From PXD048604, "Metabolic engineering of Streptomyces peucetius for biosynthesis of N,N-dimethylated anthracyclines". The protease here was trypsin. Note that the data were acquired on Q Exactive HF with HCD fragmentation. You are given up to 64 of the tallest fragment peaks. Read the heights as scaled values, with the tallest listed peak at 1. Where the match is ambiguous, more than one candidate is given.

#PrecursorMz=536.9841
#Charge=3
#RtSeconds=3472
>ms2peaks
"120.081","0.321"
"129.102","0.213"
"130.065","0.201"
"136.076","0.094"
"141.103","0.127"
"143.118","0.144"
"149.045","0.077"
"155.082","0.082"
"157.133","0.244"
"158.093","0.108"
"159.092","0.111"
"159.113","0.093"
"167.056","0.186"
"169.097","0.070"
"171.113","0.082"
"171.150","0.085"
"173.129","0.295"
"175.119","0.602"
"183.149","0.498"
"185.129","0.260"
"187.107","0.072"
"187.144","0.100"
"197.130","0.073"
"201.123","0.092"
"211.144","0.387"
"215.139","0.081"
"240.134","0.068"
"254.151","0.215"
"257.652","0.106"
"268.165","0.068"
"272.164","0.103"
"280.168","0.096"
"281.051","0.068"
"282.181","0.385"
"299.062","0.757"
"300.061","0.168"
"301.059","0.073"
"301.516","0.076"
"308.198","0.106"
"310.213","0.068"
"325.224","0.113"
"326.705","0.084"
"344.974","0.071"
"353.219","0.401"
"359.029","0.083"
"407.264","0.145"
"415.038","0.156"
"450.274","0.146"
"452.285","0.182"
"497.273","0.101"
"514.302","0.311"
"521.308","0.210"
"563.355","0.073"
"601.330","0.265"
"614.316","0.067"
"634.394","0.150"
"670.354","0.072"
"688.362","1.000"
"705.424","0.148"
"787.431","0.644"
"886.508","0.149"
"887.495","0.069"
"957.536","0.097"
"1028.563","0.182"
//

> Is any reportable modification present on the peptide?
No, nothing to report.

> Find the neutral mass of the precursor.
In daltons, 1607.930, from (m/z − 1.00728) × 3.

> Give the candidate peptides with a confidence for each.
LASVPIAAVVSSPLER
Confidence: 99%
Not ruled out: -

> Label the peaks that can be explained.
175.119 y1; 514.302 y4; 257.652 y4++; 601.330 y5; 688.362 y6; 787.431 y7; 886.508 y8; 957.536 y9; 1028.563 y10; 185.129 b2; 272.164 b3; 158.093 y1-NH3; 497.273 y4-NH3; 670.354 y6-H2O; 254.151 b3-H2O; 353.219 b4-H2O; 450.274 b5-H2O; 563.355 b6-H2O; 634.394 b7-H2O; 705.424 b8-H2O; 157.133 a2; 143.118 internal AV-CO; 159.113 internal SV-CO; 169.097 internal SV-H2O; 171.113 internal AV; 183.149 internal PI-CO; 187.107 internal SV; 197.130 internal VP; 211.144 internal PI; 282.181 internal PIA; 310.213 internal VPI; 452.285 internal PIAAV

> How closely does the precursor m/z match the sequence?
The theoretical m/z is 536.9822, which gives an error of +3.6 ppm.

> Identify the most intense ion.
For m/z 688.362, the assignment is y6: the last 6 residues (SSPLER), charge 1+.